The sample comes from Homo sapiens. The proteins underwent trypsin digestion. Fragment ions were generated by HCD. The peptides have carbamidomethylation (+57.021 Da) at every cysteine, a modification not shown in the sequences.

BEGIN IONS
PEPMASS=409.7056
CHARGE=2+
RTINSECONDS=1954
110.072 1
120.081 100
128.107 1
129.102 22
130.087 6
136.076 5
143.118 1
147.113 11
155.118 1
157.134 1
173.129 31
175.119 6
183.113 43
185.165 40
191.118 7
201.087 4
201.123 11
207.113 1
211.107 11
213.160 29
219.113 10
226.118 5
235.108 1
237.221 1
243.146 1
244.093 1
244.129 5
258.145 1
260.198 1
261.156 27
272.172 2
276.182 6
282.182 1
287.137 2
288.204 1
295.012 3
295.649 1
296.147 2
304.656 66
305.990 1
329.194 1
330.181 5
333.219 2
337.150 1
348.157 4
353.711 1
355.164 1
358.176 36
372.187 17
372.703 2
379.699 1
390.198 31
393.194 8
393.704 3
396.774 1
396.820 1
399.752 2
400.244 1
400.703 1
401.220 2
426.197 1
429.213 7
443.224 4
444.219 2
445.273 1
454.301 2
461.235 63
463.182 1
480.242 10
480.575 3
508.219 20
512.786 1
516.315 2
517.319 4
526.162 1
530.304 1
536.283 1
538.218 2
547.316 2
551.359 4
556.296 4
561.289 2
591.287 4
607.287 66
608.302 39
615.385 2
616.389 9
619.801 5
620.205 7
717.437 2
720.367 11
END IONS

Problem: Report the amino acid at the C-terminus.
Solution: Lysine, symbol K.

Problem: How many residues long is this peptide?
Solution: The peptide has 7 residues.

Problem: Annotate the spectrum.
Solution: 147.113 (y1) | 261.156 (y2) | 390.198 (y3) | 461.235 (y4) | 608.302 (y5) | 304.656 (y5(2+)) | 211.107 (b2) | 358.176 (b3) | 429.213 (b4) | 129.102 (y1-H2O) | 130.087 (y1-NH3) | 243.146 (y2-H2O) | 244.129 (y2-NH3) | 372.187 (y3-H2O) | 443.224 (y4-H2O) | 295.649 (y5-H2O(2+)) | 183.113 (a2) | 330.181 (a3) | 401.220 (a4) | 400.703 (p-H2O(2+)) | 191.118 (int FA-CO) | 201.087 (int AE) | 219.113 (int FA) | 244.093 (int EN) | 348.157 (int FAE) | 120.081 (imm. F)

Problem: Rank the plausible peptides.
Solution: [Gln->pyro-Glu]-QVFAENK 98%

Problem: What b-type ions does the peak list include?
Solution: b2, b3 and b4.

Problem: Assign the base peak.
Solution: Peak at m/z 120.081, assigned imm. F: the immonium ion of phenylalanine.

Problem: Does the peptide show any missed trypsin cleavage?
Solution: No missed cleavages.